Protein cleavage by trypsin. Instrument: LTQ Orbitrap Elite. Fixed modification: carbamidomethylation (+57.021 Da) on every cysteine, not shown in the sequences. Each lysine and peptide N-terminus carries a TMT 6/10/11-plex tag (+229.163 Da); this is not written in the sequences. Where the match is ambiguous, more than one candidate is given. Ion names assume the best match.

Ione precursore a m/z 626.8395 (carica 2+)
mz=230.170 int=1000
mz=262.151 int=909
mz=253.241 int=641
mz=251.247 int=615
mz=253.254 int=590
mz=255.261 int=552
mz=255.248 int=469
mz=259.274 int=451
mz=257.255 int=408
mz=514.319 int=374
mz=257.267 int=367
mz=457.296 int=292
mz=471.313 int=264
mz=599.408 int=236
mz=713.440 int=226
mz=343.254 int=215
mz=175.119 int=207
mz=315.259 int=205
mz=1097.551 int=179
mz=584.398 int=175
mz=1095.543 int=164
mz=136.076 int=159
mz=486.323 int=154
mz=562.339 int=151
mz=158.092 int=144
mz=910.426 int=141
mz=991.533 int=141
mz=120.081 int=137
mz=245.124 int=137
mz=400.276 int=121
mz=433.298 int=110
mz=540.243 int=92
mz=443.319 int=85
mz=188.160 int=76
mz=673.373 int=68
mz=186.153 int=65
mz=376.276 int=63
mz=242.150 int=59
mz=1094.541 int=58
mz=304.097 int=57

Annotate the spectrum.
175.119 = y1 +R, 262.151 = y2 +S, 540.243 = y4 +YD, 910.426 = y8, 343.254 = b1 +L, 400.276 = b2 +G, 471.313 = b3 +A, 584.398 = b4 +I, 713.440 = b5 +E, 991.533 = b7 +YD, 158.092 = y1-NH3, 245.124 = y2-NH3, 315.259 = a1, 443.319 = a3, 242.150 = int GAI, 136.076 = immonium Y, 230.170 = tag ion

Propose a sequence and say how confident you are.
LGAIEYDSR
Assignment confidence: secure, 99%

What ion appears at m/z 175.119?
Assignment for m/z 175.119: y1, i.e. the last residue (R), charge 1+.

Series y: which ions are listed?
y1, y2, y4 and y8.

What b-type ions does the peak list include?
b1, b2, b3, b4, b5 and b7.